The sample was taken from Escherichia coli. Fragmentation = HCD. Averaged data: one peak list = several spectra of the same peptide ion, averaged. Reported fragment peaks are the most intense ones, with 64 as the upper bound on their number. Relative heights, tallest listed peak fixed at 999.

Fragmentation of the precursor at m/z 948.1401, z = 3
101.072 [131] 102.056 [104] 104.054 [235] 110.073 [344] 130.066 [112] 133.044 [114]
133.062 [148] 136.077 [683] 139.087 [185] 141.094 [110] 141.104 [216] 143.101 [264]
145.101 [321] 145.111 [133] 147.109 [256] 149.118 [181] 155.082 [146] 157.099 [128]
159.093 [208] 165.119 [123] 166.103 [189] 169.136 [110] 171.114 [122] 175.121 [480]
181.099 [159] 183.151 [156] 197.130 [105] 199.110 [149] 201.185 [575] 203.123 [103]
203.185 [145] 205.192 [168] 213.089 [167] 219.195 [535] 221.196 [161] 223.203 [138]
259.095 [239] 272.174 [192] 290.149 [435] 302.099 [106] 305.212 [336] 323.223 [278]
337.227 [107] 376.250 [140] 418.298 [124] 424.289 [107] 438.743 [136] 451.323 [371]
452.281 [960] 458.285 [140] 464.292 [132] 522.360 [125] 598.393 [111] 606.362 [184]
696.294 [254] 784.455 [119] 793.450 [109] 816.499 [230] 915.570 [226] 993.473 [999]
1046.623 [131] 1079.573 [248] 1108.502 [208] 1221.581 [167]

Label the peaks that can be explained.
y1 +R: 175.121
y2 +D: 290.149
y9: 993.473
y10 +D: 1108.502
y11 +I: 1221.581
b1 +(itraq8)-F: 452.281
b3 +PG: 606.362
b5 +PI: 816.499
b6 +V: 915.570
a1: 424.289
internal PGPIV: 464.292
imm(M): 104.054
imm(C(cam)): 133.044
imm(Y): 136.077
cleaved tag: 305.212

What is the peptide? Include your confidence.
(itraq8)-FPGPIVMTSNC(cam)IIDPTVGAYDDR
Chance of being right: 0.99
Other candidates: none